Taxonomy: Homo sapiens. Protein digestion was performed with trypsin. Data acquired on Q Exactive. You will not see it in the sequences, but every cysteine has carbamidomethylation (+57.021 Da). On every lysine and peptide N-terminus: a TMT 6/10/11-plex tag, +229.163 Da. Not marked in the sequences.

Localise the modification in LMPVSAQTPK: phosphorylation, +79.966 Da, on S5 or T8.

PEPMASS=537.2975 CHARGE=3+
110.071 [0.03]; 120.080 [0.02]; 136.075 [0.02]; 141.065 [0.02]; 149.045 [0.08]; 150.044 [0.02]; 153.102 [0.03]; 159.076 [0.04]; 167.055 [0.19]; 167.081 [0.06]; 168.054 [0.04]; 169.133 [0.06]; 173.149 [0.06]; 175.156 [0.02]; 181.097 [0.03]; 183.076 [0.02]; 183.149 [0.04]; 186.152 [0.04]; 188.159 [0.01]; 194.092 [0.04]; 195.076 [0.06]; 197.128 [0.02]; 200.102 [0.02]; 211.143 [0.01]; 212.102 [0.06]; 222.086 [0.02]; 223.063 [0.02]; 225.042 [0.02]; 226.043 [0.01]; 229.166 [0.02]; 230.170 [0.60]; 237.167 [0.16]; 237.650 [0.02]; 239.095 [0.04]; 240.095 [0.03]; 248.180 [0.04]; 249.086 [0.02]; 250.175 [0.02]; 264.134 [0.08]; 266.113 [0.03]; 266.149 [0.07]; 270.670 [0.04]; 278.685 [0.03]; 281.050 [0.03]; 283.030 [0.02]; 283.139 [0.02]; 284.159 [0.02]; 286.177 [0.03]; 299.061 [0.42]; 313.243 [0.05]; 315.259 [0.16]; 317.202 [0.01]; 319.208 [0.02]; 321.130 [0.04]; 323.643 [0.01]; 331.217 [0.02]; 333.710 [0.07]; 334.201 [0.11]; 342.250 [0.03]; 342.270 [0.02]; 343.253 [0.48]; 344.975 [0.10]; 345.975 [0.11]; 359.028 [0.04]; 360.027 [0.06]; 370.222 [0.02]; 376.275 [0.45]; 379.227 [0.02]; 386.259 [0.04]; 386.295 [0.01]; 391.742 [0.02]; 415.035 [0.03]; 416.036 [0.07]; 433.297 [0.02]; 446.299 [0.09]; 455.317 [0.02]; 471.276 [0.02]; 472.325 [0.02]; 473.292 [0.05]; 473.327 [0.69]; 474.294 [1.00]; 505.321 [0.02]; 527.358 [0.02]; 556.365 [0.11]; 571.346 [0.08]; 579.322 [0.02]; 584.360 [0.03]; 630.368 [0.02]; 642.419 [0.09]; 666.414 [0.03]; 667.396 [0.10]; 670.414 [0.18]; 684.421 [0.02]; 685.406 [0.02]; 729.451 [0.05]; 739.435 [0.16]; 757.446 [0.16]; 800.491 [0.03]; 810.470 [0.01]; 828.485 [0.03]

T8, not S5, is consistent with b5+ at 757.446 and b6+ at 828.485. The location is T8: LMPVSAQT[Phospho]PK.

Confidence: 99%
Fragment matches: 141.07 int. SA-H2O, 159.08 int. SA, 169.13 int. PV-CO, 197.13 int. PV, 200.10 int. AQ, 230.17 whole tag, 237.17 y2++, 266.15 int. PVS-H2O, 278.69 y3-H3PO4++, 284.16 int. PVS, 315.26 a1+, 343.25 b1+, 376.28 y1+, 446.30 a2+, 455.32 y2-H2O+, 473.33 y2+, 474.29 b2+, 556.37 y3-H3PO4+, 571.35 b3+, 642.42 a4+, 670.41 b4+, 684.42 y4-H3PO4+, 729.45 a5+, 739.44 b5-H2O+, 757.45 b5+, 800.49 a6+, 810.47 b6-H2O+, 828.49 b6+